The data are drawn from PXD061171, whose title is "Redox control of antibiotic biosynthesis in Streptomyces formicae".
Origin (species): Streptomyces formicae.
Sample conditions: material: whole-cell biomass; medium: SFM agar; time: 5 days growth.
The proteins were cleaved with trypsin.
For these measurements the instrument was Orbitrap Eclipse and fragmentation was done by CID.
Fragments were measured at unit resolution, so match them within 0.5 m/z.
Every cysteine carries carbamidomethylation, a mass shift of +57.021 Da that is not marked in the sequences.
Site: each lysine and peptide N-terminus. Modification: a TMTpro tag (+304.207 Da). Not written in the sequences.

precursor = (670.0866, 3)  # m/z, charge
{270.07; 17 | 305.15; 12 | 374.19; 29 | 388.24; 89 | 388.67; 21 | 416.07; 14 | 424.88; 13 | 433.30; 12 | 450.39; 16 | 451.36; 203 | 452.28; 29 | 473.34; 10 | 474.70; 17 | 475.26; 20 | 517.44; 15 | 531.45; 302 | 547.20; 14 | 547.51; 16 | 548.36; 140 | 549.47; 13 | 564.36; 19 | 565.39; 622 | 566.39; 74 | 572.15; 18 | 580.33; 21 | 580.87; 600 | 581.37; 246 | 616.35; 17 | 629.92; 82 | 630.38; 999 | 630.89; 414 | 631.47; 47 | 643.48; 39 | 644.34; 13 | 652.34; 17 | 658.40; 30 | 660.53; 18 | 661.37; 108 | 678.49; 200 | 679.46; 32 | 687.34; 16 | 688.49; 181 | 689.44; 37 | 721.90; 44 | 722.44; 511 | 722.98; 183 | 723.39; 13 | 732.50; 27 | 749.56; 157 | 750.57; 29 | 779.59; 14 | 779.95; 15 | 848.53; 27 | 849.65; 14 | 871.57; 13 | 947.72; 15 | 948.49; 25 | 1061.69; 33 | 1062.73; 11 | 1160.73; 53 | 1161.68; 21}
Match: QVGVPYIVVALNK
Confidence in the match: secure
Close rivals: -
Matched intensity: 68% | Backbone bonds with an ion: 8 of 12 | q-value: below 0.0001 | Measured neutral mass: 2007.238 Da | Residues whose order the peaks leave open: Q1-V4, P5-Y6
Fragment annotation: 451.36 (y1), 565.39 (y2), 678.49 (y3), 749.56 (y4), 848.53 (y5), 688.49 (b4), 948.49 (b6), 1061.69 (b7), 1160.73 (b8), 580.87 (b8 2+), 630.38 (b9 2+), 722.44 (b11 2+), 548.36 (y2-NH3), 732.50 (y4-NH3), 661.37 (y9 2+ or y3-NH3), 452.28 (y1 iso1), 549.47 (y2-NH3 iso1), 566.39 (y2 iso1), 679.46 (y3 iso1), 689.44 (b4 iso1), 750.57 (y4 iso1), 849.65 (y5 iso1), 1062.73 (b7 iso1), 1161.68 (b8 iso1)